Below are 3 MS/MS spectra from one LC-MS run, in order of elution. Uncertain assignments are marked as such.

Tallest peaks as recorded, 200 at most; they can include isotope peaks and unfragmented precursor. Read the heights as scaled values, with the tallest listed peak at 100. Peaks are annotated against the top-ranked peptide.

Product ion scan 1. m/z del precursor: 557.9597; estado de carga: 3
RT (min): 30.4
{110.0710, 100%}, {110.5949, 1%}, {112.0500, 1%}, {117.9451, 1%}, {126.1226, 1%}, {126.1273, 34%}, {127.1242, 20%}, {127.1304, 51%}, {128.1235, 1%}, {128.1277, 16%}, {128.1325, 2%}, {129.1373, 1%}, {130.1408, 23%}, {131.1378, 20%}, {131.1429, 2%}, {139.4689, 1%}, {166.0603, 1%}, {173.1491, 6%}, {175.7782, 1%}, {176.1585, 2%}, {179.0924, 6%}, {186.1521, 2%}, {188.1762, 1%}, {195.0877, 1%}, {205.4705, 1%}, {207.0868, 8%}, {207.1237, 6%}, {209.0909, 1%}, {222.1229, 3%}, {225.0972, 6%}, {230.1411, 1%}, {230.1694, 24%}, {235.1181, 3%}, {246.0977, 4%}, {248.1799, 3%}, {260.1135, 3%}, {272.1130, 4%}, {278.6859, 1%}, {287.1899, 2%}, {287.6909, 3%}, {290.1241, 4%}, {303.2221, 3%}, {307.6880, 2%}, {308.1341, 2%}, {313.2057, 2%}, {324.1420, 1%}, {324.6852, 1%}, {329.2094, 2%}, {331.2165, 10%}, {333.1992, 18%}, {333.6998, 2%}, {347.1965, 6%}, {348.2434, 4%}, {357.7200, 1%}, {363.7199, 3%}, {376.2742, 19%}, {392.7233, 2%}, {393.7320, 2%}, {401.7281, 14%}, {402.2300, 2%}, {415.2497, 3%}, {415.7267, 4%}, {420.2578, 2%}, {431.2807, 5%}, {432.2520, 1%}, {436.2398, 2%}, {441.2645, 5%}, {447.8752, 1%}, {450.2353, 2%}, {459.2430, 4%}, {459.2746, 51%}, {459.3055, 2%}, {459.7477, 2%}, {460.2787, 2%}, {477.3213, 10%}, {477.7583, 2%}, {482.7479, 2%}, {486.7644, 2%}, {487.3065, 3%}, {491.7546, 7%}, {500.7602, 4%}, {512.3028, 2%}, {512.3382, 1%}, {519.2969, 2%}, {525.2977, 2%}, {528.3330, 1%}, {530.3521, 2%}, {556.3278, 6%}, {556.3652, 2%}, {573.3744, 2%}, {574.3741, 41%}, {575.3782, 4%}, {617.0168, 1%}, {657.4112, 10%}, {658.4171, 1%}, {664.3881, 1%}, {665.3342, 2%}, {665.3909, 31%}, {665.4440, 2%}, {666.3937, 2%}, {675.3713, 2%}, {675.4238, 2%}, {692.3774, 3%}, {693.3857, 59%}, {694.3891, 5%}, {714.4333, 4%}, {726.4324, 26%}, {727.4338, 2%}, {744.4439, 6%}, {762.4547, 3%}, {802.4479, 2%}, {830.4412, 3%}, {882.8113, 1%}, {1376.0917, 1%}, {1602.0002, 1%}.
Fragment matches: 376.2742 -> y1, 477.3213 -> y2, 574.3741 -> y3, 287.6909 -> y3++, 331.2165 -> b1, 459.2746 -> b2, 556.3278 -> b3, 693.3857 -> b4, 347.1965 -> b4++, 830.4412 -> b5, 415.7267 -> b5++, 459.2430 -> b6++, 556.3652 -> y3-H2O, 278.6859 -> y3-H2O++, 657.4112 -> y4-H3PO4, 329.2094 -> y4-H3PO4++, 744.4439 -> y5-H3PO4, 441.2645 -> b2-H2O, 675.3713 -> b4-H2O, 450.2353 -> b6-H2O++, 500.7602 -> b7-H3PO4++, 303.2221 -> a1, 431.2807 -> a2, 528.3330 -> a3, 665.3909 -> a4, 802.4479 -> a5, 525.2977 -> precursor-H3PO4+++, 207.0868 -> internal HS-H2O, 207.1237 -> internal PH-CO, 225.0972 -> internal HS, 235.1181 -> internal PH, 110.0710 -> immonium H, 230.1694 -> whole tag, 126.1226 -> tag reporter, 126.1273 -> tag reporter, 127.1242 -> tag reporter, 127.1304 -> tag reporter, 128.1235 -> tag reporter, 128.1277 -> tag reporter, 128.1325 -> tag reporter, 129.1373 -> tag reporter, 130.1408 -> tag reporter, 131.1378 -> tag reporter, 131.1429 -> tag reporter, 459.7477 -> b6++ 13C, 460.2787 -> b2 13C, 575.3782 -> y3 13C, 658.4171 -> y4-H3PO4 13C, 666.3937 -> a4 13C, 694.3891 -> b4 13C
Peptide: (+229.16)-TQPHHST(+79.97)PTK(+229.16)
How sure: 75%
Runners-up: (+229.16)-TQPHHS(+79.97)TPTK(+229.16) 25%
The site of the modification is ambiguous.

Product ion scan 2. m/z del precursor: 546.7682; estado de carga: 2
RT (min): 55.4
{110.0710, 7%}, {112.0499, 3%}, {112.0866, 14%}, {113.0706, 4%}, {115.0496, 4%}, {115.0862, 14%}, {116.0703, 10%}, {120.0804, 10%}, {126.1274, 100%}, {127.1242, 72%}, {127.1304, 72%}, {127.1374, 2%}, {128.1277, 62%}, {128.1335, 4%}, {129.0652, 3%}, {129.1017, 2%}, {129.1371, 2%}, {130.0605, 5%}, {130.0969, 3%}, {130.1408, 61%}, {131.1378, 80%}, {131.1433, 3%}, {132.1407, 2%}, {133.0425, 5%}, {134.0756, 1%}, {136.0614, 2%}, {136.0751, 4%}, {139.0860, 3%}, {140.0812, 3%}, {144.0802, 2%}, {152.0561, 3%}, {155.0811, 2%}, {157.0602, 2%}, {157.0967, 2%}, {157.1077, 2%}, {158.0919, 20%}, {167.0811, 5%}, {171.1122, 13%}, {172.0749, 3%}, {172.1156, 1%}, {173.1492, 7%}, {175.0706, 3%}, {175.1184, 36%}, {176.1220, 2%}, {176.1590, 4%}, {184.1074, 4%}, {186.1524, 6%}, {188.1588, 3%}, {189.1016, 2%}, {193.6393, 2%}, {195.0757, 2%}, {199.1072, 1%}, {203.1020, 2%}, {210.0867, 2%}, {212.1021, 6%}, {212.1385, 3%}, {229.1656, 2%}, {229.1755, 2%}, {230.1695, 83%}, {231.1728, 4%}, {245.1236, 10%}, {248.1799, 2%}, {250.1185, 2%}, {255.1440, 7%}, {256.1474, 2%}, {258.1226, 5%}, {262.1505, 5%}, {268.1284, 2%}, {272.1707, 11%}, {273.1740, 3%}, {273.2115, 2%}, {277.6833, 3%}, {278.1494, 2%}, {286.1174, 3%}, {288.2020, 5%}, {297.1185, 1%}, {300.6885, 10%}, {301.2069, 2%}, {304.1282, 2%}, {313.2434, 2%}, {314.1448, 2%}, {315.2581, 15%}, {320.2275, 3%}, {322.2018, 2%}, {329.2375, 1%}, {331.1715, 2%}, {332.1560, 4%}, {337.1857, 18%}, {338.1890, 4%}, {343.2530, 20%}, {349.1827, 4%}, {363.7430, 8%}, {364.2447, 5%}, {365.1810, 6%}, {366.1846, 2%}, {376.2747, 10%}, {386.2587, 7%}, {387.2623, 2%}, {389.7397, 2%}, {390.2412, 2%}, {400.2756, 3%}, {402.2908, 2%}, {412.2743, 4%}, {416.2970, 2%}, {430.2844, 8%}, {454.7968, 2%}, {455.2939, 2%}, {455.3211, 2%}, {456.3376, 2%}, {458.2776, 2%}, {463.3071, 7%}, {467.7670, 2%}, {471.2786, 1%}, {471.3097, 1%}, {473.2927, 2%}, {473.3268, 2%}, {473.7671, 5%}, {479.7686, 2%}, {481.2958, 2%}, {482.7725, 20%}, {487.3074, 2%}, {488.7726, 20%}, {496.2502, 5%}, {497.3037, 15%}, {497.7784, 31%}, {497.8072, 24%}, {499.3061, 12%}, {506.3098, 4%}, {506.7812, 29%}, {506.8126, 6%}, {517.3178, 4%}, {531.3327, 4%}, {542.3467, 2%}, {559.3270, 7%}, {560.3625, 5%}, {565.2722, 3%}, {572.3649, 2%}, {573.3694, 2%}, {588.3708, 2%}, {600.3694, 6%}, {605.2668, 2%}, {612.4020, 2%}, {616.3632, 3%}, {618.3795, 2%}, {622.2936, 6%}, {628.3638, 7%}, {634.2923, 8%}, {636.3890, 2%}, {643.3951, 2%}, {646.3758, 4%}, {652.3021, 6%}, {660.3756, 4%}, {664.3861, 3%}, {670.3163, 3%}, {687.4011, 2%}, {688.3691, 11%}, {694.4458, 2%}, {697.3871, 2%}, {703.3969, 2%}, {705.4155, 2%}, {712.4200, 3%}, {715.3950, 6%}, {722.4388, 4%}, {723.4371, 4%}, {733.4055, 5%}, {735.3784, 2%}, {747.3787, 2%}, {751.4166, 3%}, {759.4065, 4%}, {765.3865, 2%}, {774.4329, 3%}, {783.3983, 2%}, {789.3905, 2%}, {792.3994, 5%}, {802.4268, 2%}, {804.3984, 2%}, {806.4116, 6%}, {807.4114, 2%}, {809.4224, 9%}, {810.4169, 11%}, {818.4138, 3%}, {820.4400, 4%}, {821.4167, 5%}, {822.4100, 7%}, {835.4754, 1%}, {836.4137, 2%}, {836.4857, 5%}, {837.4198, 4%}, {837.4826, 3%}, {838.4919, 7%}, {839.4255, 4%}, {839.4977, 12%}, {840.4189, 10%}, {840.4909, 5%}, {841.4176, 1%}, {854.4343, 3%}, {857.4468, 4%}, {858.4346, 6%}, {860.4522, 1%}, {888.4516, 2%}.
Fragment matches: 175.1184 -> y1, 262.1505 -> y2, 349.1827 -> y3, 496.2502 -> y4, 343.2530 -> b1, 430.2844 -> b2, 157.1077 -> y1-H2O, 158.0919 -> y1-NH3, 245.1236 -> y2-NH3, 331.1715 -> y3-H2O, 332.1560 -> y3-NH3, 565.2722 -> y5-H3PO4, 652.3021 -> y6-H3PO4, 412.2743 -> b2-H2O, 499.3061 -> b3-H3PO4, 646.3758 -> b4-H3PO4, 733.4055 -> b5-H3PO4, 820.4400 -> b6-H3PO4, 315.2581 -> a1, 402.2908 -> a2, 497.7784 -> precursor-H3PO4++, 112.0866 -> immonium R-NH3, 120.0804 -> immonium F, 230.1695 -> whole tag, 126.1274 -> tag reporter, 127.1242 -> tag reporter, 127.1304 -> tag reporter, 127.1374 -> tag reporter, 128.1277 -> tag reporter, 128.1335 -> tag reporter, 129.1371 -> tag reporter, 130.1408 -> tag reporter, 131.1378 -> tag reporter, 131.1433 -> tag reporter, 132.1407 -> tag reporter 13C, 176.1220 -> y1 13C, 231.1728 -> whole tag 13C
Peptide: (+229.16)-LSS(+79.97)FSSR
How sure: 95%

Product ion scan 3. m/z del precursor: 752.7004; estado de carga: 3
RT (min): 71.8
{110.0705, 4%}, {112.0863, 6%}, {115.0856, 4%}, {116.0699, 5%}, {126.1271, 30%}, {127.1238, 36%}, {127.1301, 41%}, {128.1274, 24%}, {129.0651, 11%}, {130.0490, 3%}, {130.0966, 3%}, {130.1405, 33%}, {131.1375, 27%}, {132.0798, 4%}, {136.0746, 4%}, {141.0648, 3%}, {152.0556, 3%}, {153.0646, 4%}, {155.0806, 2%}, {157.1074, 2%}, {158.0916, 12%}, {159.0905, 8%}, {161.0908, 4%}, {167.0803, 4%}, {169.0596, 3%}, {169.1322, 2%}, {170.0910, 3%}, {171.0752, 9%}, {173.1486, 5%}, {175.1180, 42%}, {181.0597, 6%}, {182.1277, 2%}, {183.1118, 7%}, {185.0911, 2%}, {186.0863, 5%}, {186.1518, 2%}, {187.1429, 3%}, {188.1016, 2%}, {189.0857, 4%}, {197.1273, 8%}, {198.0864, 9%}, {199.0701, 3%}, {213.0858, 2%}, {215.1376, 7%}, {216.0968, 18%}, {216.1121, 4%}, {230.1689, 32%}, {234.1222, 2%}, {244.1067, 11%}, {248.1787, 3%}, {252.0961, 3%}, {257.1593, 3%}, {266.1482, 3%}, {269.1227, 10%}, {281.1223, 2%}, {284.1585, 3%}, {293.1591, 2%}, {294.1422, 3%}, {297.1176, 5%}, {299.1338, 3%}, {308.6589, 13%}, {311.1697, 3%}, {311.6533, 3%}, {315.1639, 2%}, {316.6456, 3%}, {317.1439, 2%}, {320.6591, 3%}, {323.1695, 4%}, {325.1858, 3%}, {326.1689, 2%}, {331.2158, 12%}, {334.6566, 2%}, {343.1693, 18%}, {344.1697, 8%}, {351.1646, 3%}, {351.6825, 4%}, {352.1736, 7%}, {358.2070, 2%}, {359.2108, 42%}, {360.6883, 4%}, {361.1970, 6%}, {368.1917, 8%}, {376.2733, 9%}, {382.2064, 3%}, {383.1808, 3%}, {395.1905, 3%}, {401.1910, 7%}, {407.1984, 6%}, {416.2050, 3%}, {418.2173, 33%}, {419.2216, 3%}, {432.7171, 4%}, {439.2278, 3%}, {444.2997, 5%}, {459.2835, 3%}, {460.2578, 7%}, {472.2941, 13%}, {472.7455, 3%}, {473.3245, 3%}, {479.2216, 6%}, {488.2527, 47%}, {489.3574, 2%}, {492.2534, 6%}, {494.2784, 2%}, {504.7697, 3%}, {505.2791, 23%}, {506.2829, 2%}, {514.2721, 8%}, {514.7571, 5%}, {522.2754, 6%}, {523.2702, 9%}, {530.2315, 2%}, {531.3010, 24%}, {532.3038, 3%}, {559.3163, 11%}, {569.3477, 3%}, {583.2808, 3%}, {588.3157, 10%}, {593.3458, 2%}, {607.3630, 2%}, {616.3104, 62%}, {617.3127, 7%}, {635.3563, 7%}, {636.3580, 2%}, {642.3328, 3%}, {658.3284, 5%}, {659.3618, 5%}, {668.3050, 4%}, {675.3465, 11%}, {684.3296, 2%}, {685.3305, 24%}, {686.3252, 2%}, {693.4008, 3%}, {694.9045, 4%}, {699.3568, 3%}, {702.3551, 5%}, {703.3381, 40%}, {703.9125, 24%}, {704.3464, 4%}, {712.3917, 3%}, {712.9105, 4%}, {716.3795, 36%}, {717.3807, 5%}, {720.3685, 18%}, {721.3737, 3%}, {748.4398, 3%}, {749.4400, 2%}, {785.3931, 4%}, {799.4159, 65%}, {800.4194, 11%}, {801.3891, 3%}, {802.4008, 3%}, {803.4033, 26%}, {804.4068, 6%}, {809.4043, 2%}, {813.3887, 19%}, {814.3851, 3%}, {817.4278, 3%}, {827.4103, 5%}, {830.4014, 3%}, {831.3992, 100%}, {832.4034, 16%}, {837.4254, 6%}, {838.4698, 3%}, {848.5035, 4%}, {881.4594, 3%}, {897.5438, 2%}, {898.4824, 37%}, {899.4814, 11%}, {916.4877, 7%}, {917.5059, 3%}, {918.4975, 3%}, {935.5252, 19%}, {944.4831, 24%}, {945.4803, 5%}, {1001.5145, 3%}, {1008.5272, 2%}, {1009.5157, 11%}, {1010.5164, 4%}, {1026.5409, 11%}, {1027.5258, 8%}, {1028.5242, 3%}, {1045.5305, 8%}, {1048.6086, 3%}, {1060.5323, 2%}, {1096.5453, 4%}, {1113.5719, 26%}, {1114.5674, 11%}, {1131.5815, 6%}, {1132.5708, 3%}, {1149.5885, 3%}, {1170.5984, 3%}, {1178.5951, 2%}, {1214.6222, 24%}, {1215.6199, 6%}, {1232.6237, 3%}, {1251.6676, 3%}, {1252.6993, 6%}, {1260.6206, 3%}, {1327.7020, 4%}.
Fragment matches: 175.1180 -> y1, 361.1970 -> y2, 418.2173 -> y3, 531.3010 -> y4, 659.3618 -> y5, 716.3795 -> y6, 359.2108 -> b1, 488.2527 -> b2, 616.3104 -> b3, 703.3381 -> b4, 831.3992 -> b5, 944.4831 -> b6, 1045.5305 -> b7, 1132.5708 -> b8, 1260.6206 -> b9, 157.1074 -> y1-H2O, 158.0916 -> y1-NH3, 401.1910 -> y3-NH3, 514.2721 -> y4-NH3, 642.3328 -> y5-NH3, 699.3568 -> y6-NH3, 799.4159 -> y7-H3PO4, 898.4824 -> y8-H3PO4, 1026.5409 -> y9-H3PO4, 1113.5719 -> y10-H3PO4, 1214.6222 -> y11-H3PO4, 1327.7020 -> y12-H3PO4, 685.3305 -> b4-H2O, 813.3887 -> b5-H2O, 1027.5258 -> b7-H2O, 331.2158 -> a1, 460.2578 -> a2, 588.3157 -> a3, 675.3465 -> a4, 803.4033 -> a5, 916.4877 -> a6, 1232.6237 -> a9, 161.0908 -> internal TS-CO, 171.0752 -> internal TS-H2O, 186.0863 -> internal GQ, 187.1429 -> internal IT-CO, 188.1016 -> internal QS-CO, 189.0857 -> internal TS, 197.1273 -> internal IT-H2O, 198.0864 -> internal QS-H2O, 215.1376 -> internal IT, 216.0968 -> internal QS, 216.1121 -> internal GW-CO, 244.1067 -> internal GW, 299.1338 -> internal TSQ-H2O, 315.1639 -> internal SQV, 317.1439 -> internal TSQ, 112.0863 -> immonium R-NH3, 159.0905 -> immonium W, 230.1689 -> whole tag, 126.1271 -> tag reporter, 127.1238 -> tag reporter, 127.1301 -> tag reporter, 128.1274 -> tag reporter, 130.1405 -> tag reporter, 131.1375 -> tag reporter, 419.2216 -> y3 13C, 532.3038 -> y4 13C, 617.3127 -> b3 13C, 704.3464 -> b4 13C, 717.3807 -> y6 13C, 800.4194 -> y7-H3PO4 13C, 804.4068 -> a5 13C, 814.3851 -> b5-H2O 13C, 832.4034 -> b5 13C, 899.4814 -> y8-H3PO4 13C, 945.4803 -> b6 13C, 1028.5242 -> b7-H2O 13C, 1114.5674 -> y10-H3PO4 13C, 1215.6199 -> y11-H3PO4 13C
Peptide: (+229.16)-EEQSQITSQVT(+79.97)GQIGWR
How sure: 99%

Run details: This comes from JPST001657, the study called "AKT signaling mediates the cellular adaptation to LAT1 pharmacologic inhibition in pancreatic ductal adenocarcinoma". The analysed material came from Homo sapiens. Cell lysates digested, labelled with tandem mass tags, phosphopeptides enriched by immobilized metal affinity chromatography (stepwise elution fractions); LC-MS/MS on a Q Exactive with MS2-based TMT quantitation. Digestion of the proteins employed trypsin. The instrument in this experiment was Q Exactive.